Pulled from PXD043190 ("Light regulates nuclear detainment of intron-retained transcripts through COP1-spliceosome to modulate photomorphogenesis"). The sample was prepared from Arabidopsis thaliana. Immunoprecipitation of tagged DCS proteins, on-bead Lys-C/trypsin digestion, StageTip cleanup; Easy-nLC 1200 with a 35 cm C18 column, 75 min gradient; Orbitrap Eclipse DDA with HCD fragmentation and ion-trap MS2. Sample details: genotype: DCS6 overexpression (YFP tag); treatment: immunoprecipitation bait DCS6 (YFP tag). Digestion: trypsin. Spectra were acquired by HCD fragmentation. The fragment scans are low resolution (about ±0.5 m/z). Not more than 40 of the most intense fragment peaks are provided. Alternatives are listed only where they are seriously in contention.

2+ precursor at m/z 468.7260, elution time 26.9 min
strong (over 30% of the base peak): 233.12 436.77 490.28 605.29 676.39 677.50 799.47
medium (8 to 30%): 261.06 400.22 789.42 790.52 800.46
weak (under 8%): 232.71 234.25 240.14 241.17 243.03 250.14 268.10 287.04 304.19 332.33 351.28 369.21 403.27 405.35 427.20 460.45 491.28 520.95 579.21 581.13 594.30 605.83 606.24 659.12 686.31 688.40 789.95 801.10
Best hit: M(ox)LADSVER, 0.99
PTMs: oxidation on M1 | Monoisotopic mass: 935.4382 Da | Share of listed intensity explained: 58% | Cleavages seen: 5 of 7 | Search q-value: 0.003 | Protein match: (thale cress) hypothetical protein (AN1_LOCUS13920, A0A654FAH0) | Protein's organism: Arabidopsis thaliana | Neutral mass: 935.437 Da | Residues whose order the peaks leave open: V6-R8
Explained peaks: 403.27 y(3); 490.28 y(4); 605.29 y(5); 676.39 y(6); 789.42 y(7); 261.06 b(2); 332.33 b(3); 233.12 a(2); 491.28 y(4) isotope; 677.50 y(6) isotope